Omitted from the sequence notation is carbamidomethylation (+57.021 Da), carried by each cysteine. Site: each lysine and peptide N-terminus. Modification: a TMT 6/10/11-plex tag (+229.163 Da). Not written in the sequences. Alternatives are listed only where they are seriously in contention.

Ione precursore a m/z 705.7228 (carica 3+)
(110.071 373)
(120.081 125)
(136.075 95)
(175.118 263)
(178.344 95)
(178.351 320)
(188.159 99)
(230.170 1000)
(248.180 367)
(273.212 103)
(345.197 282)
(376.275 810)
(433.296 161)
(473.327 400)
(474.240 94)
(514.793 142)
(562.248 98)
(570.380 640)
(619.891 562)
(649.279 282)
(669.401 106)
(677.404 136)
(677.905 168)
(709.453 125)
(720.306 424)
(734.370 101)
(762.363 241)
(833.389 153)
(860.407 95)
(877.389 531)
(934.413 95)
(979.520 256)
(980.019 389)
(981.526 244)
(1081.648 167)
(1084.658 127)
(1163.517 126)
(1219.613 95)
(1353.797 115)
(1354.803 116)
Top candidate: DCGSLN[Deamidated]GTQILRPPK (0.99)
Modified residues: deamidation on N6; Precursor error: -4.4 ppm; Matched intensity: 58%; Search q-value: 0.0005; Source protein: Mediator of DNA damage checkpoint protein 1 (MDC1, Q14676)
Labelled peaks:
376.275 y1 +K
473.327 y2 +P
570.380 y3 +P
619.891 y9++
1353.797 y10 +N[Deamidated]
677.404 y10++
345.197 b1 +D
562.248 b3 +CG
649.279 b4 +S
762.363 b5 +L
877.389 b6 +N[Deamidated]
934.413 b7 +G
1163.517 b9 +TQ
709.453 y4-NH3
734.370 a5
230.170 tag ion
677.905 y10++ iso1
1354.803 y10 iso1

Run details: The study's record names Homo sapiens and Mus musculus. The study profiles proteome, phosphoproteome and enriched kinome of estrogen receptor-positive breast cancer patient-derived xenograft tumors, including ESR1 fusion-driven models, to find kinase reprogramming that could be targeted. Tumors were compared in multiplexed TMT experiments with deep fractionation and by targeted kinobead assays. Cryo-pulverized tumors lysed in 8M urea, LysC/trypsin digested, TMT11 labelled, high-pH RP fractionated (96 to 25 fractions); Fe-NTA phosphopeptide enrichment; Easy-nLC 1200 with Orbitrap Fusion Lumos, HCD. Conditions of this sample: material: patient-derived xenograft tumor; clinical group: ER-positive breast cancer; fraction: 04. Cleaved with trypsin. Tandem mass spectra were obtained by HCD.